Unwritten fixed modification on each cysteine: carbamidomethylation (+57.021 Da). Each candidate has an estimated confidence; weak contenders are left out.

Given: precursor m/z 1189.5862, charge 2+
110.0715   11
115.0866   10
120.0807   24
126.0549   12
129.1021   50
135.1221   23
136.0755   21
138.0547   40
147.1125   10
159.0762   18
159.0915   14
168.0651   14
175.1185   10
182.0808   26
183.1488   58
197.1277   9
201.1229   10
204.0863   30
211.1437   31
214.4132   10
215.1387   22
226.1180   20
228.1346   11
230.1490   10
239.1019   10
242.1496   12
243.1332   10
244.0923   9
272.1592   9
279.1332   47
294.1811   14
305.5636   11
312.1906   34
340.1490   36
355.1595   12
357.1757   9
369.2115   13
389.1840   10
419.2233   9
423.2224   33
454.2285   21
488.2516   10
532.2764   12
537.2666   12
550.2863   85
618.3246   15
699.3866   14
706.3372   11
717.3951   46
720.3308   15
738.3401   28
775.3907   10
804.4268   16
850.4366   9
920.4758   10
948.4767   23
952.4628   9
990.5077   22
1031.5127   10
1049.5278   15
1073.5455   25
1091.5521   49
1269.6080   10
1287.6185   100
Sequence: TKGSMLVSWTPPLDNGGSPITGY
Certainty: 90%
Monoisotopic mass: 2377.1624 Da
Intensity explained: 48%
Backbone bonds with an ion: 10 of 22
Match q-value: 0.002
Protein match: Titin (Ttn, A2ASS6)
Peaks accounted for: 136.0755 -> Imm-Y, 159.0915 -> Imm-W, 182.0808 -> y1, 230.1490 -> b2, 239.1019 -> y2, 272.1592 -> ITG internal, 294.1811 -> PIT-H2O internal, 312.1906 -> PIT internal, 340.1490 -> y3, 357.1757 -> b4-NH3, 369.2115 -> PITG internal, 389.1840 -> GSML internal, 423.2224 -> PPLD internal, 532.2764 -> y5-H2O, 537.2666 -> PPLDN internal, 550.2863 -> y5, 618.3246 -> b6, 699.3866 -> b7-H2O, 717.3951 -> b7, 804.4268 -> b8, 990.5077 -> b9, 1073.5455 -> b10-H2O, 1091.5521 -> b10, 1269.6080 -> y13-H2O, 1287.6185 -> y13

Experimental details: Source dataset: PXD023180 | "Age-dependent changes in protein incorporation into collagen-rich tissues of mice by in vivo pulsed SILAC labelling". The sample under study is from Mus musculus. Male mice were fed a heavy-lysine SILAC diet for 3-week pulses at different ages (weaning to 7 weeks, with or without a 3-week light chase; 12–15 weeks; 42–45 weeks). The study measured new protein incorporation into cartilage, bone, skin and plasma to follow proteome turnover during skeletal growth and ageing. Conditions of this sample: treatment: pulsed SILAC heavy lysine diet. Proteolysis: trypsin. The peptide ions were fragmented by HCD.